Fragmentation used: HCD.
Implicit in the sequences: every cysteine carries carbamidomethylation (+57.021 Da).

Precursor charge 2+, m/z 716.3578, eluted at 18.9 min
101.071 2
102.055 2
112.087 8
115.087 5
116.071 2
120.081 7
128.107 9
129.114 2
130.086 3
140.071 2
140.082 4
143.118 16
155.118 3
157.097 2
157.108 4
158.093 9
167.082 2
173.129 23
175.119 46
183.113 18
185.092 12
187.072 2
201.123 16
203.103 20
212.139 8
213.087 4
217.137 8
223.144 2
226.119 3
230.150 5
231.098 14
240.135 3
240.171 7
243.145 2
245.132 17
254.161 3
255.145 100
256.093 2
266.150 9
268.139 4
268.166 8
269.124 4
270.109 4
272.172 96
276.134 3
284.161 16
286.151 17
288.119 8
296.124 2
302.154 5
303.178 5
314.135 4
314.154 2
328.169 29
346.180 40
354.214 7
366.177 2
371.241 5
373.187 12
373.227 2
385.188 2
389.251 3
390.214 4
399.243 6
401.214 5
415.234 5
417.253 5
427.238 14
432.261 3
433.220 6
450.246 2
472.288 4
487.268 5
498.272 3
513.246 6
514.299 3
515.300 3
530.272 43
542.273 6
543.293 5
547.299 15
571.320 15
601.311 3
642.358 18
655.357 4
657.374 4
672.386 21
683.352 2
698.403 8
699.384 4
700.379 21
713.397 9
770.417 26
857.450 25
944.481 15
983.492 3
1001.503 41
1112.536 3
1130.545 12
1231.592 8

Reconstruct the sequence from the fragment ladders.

Neutral mass 1430.701 Da (precursor m/z 716.3578, 2+).

The y series is read from the C-terminus and starts from water plus a proton (19.018):
y1 175.119: +156.101 = R
y2 272.172: +97.053 = P
y3 401.214: +129.042 = E
y4 514.299: +113.085 = L/I
y5 571.320: +57.021 = G
y6 642.358: +71.038 = A
y7 713.397: +71.039 = A
y8 770.417: +57.020 = G
y9 857.450: +87.033 = S
y10 944.481: +87.031 = S
y11 1001.503: +57.022 = G
y12 1130.545: +129.042 = E
y13 1231.592: +101.047 = T
MH+ exceeds the last y ion by 200.12, corresponding to perhaps L/I + S, or T + V (order unknown)

Together the steps give <200.12>TEGSSGAAGLEPR, with each open stretch written as its mass. Any L could be I.

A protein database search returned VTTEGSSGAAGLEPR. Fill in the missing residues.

The gap of 200.12 is VT, calculated 200.116.
The peptide's calculated mass is 1430.700 Da.

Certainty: confident, 99%
Peaks accounted for:
- 255.145: y2-NH3
- 272.172: y2
- 175.119: y1
- 1001.503: y11
- 770.417: y8
- 857.450: y9
- 173.129: a2
- 203.103: int TT
- 642.358: y6
- 183.113: b2-H2O
- 284.161: b3-H2O
- 201.123: b2
- 944.481: y10
- 571.320: y5
- 231.098: int TE
- 185.092: int TT-H2O
- 1130.545: y12
- 158.093: y1-NH3
- 713.397: y7
- 1231.592: y13
- 112.087: imm(R-NH3)
- 288.119: int TEG
- 401.214: y3
- 270.109: int TEG-H2O
- 213.087: int TE-H2O
- 157.108: y1-H2O
- 1112.536: y12-H2O
- 983.492: y11-H2O
- 254.161: y2-H2O
- 514.299: y4
- 129.114: imm(R)
- 187.072: int EG
- 102.055: imm(E)